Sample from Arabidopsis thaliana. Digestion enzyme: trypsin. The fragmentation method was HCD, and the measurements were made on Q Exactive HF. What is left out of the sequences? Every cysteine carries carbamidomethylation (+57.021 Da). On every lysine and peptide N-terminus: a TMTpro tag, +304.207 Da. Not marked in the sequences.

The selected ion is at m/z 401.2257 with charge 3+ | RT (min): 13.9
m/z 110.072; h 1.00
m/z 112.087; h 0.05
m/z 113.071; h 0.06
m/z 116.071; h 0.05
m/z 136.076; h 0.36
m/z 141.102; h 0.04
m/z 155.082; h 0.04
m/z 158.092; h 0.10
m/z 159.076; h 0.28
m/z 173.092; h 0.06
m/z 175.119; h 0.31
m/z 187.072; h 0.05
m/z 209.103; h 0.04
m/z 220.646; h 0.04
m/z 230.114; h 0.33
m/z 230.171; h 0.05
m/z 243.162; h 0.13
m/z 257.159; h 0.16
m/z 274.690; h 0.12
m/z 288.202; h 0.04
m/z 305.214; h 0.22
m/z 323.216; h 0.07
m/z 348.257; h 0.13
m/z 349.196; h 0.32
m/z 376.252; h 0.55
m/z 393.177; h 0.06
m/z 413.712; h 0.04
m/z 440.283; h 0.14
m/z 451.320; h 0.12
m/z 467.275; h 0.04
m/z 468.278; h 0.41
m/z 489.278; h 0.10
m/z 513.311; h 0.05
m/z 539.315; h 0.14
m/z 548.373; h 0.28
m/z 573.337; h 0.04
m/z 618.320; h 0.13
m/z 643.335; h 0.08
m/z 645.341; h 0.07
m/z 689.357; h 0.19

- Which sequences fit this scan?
  AHAENSLR (secure)

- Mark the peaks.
  175.119 (y1), 288.202 (y2), 489.278 (y4), 618.320 (y5), 689.357 (y6), 413.712 (y7++), 376.252 (b1), 513.311 (b2), 257.159 (b2++), 158.092 (y1-NH3), 348.257 (a1), 209.103 (internal HA), 110.072 (imm. H), 112.087 (imm. R-NH3), 305.214 (intact tag)

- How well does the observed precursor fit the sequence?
  Taking 401.2251 as the calculated m/z, the error equals +1.4 ppm.

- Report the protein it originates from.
  ARM repeat superfamily protein (At5g06120, F4K2C1), residues 32 to 39; it is shared, with other genes numbering 2.

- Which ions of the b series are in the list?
  b1 and b2.